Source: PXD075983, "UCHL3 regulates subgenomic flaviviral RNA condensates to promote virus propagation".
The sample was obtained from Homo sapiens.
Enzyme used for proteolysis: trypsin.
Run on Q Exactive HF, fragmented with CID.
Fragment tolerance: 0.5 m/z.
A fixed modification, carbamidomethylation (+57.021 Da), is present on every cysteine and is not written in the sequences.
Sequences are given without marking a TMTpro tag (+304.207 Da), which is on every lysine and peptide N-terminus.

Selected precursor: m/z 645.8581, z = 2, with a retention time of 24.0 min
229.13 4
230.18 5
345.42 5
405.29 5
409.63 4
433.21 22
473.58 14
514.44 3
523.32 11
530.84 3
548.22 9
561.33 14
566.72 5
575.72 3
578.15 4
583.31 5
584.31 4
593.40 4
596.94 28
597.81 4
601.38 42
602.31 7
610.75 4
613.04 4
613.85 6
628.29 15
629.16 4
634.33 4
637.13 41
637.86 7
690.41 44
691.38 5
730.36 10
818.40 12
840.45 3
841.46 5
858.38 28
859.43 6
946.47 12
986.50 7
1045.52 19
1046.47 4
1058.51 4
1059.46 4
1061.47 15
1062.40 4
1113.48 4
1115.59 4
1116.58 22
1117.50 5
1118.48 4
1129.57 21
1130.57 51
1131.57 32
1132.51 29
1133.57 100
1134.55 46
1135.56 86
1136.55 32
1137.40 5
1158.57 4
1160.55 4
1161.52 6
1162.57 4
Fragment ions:
601.38: y5
730.36: y6
858.38: y7
433.21: b1
561.33: b2
690.41: b3
818.40: b4
946.47: b5
1045.52: b6
1116.58: b7
229.13: y2-NH3
583.31: y5-H2O
840.45: y7-H2O
841.46: y7-NH3
405.29: a1
637.13: prec-H2O(2+)
602.31: y5 M+1
691.38: b3 M+1
859.43: y7 M+1
1046.47: b6 M+1
1117.50: b7 M+1
Peptide matches:
1. QQEQQVAR (0.99)
Mods: only the fixed ones
Elemental formula: C47[13C]7H92N16[15N]2O18
Share of listed intensity explained: 34%
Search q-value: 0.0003
Protein match: Trinucleotide repeat-containing gene 6C protein (TNRC6C, Q9HCJ0)
Taxon: Homo sapiens
Residues the ladder does not order: none